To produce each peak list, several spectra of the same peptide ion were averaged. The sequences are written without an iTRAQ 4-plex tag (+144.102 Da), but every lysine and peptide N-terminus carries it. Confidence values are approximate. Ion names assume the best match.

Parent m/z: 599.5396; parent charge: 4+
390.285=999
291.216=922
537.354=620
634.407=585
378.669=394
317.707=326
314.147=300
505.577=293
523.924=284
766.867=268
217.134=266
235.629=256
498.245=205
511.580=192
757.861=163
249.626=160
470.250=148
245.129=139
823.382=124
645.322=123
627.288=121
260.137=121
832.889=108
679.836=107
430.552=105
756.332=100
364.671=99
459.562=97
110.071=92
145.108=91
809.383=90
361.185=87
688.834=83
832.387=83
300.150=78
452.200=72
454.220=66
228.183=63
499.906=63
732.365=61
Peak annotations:
- 291.216: y1 +K
- 390.285: y2 +V
- 537.354: y3 +F
- 634.407: y4 +P
- 317.707: y4++
- 260.137: b1 +D
- 361.185: b2 +T
- 498.245: b3 +H
- 249.626: b3++
- 627.288: b4 +E
- 314.147: b4++
- 756.332: b5 +E
- 378.669: b5++
- 452.200: b6++ +F
- 645.322: b8++ +NK
- 430.552: b8+++
- 688.834: b9++ +S
- 459.562: b9+++
- 679.836: b9-H2O++
- 766.867: b11-H3PO4++
- 832.387: b12-H3PO4++
- 470.250: a3
- 217.134: int PF-CO
- 245.129: int PF
- 110.071: imm(H)
- 145.108: whole tag
- 832.889: b12-H3PO4++ isotope
First choice: DTHEEFNKSSS[Phospho]MPFVK
Certainty: 50%
Also possible: DTHEEFNKS[Phospho]SSMPFVK (prob. 25%); DTHEEFNKSS[Phospho]SMPFVK (prob. 25%)

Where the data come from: Organism(s): Plasmodium falciparum. Fragmentation used: HCD.